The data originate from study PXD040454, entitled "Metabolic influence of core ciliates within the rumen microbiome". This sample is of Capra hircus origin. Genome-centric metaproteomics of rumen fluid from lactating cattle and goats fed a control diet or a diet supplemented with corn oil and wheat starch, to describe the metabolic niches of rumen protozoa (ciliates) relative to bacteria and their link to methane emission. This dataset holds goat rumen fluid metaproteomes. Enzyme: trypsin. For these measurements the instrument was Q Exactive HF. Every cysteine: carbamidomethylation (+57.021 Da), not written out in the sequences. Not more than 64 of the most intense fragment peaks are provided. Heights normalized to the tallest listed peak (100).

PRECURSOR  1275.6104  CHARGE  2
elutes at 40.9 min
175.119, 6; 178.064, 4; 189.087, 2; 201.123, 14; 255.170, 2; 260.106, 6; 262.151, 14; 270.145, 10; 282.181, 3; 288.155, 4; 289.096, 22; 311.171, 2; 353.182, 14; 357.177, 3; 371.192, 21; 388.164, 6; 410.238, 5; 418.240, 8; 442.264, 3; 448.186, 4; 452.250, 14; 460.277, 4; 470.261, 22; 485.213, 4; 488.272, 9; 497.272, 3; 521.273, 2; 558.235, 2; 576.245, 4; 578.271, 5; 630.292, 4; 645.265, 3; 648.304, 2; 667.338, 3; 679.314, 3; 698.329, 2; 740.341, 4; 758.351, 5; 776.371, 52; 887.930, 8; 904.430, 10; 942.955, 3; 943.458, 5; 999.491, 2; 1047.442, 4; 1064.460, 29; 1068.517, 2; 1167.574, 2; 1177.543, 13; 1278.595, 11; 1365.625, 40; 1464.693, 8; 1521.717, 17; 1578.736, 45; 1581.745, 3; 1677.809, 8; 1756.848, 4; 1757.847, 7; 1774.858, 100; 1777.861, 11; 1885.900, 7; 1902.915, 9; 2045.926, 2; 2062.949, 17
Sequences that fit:
1. SISTVCQPVGGVSTICQPTCGVSR (confidence 0.99)
Mods: only the fixed ones
Monoisotopic mass: 2549.2036 Da
Explained intensity: 80%
Bonds covered: 20 of 23
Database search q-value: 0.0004
Residues the ladder does not order: S1-I2, T4-V5, G21-V22
Peak identities: 175.119 y1 | 189.087 internal ST | 201.123 b2 | 260.106 internal VC | 262.151 y2 | 270.145 b3-H2O | 288.155 b3 | 289.096 internal CQ | 311.171 internal PVGG | 371.192 b4-H2O | 388.164 internal VCQ | 410.238 internal PVGGV | 418.240 y4 | 448.186 internal STVC | 460.277 a5 | 470.261 b5-H2O | 488.272 b5 | 497.272 internal PVGGVS | 578.271 y5 | 630.292 b6-H2O | 648.304 b6 | 679.314 y6 | 758.351 b7-H2O | 887.930 y17++ | 904.430 y8 | 942.955 y18-H2O++ | 943.458 y18-H2O++ isotope | 1047.442 y9-NH3 | 1064.460 y9 | 1068.517 b11-H2O | 1167.574 b12-H2O | 1177.543 y10 | 1278.595 y11 | 1365.625 y12 | 1464.693 y13 | 1521.717 y14 | 1578.736 y15 | 1677.809 y16 | 1756.848 b17-H2O | 1757.847 b17-H2O isotope | 1774.858 b17 | 1885.900 y18-NH3 | 1902.915 y18 | 2045.926 y19-NH3 | 2062.949 y19